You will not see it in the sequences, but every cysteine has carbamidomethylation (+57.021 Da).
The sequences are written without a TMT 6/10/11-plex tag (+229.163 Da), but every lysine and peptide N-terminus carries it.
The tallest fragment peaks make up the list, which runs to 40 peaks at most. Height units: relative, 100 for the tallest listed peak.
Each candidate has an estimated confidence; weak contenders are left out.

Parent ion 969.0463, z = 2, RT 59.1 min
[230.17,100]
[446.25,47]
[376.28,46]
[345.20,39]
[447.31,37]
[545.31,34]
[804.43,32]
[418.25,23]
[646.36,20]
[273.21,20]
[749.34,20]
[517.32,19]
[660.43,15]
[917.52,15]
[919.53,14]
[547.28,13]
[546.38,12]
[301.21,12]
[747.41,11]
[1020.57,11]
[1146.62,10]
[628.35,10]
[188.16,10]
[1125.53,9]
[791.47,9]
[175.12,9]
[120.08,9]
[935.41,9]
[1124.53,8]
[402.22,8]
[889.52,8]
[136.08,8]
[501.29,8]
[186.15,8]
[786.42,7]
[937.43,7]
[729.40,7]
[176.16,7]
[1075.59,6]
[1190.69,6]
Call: DTVTTGLTGAMNVAK
Confidence: firm, 99%
Other candidates: none
Mass error: +3.9 ppm | Cleavages seen: 14 of 14 | From protein: Perilipin-4 (Plin4, O88492) | Measured neutral mass: 1936.078 Da
Peak annotations:
[230.17,100] intact tag
[446.25,47] b2
[376.28,46] y1
[345.20,39] b1
[447.31,37] y2
[545.31,34] b3
[804.43,32] b6
[418.25,23] a2
[646.36,20] b4
[273.21,20] unassigned
[749.34,20] unassigned
[517.32,19] a3
[660.43,15] y4
[917.52,15] b7
[919.53,14] y7
[547.28,13] unassigned
[546.38,12] y3
[301.21,12] unassigned
[747.41,11] b5
[1020.57,11] y8
[1146.62,10] b10
[628.35,10] b4-H2O
[188.16,10] unassigned
[1125.53,9] unassigned
[791.47,9] y5
[175.12,9] unassigned
[120.08,9] unassigned
[935.41,9] unassigned
[1124.53,8] unassigned
[402.22,8] unassigned
[889.52,8] a7
[136.08,8] unassigned
[501.29,8] unassigned
[186.15,8] unassigned
[786.42,7] b6-H2O
[937.43,7] unassigned
[729.40,7] b5-H2O
[176.16,7] unassigned
[1075.59,6] b9
[1190.69,6] y10

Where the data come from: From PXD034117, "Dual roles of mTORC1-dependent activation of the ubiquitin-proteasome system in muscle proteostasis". Source organism: Mus musculus. Sample conditions: material: skeletal muscle. Proteolytic enzyme: trypsin. These spectra were measured on Q Exactive HF.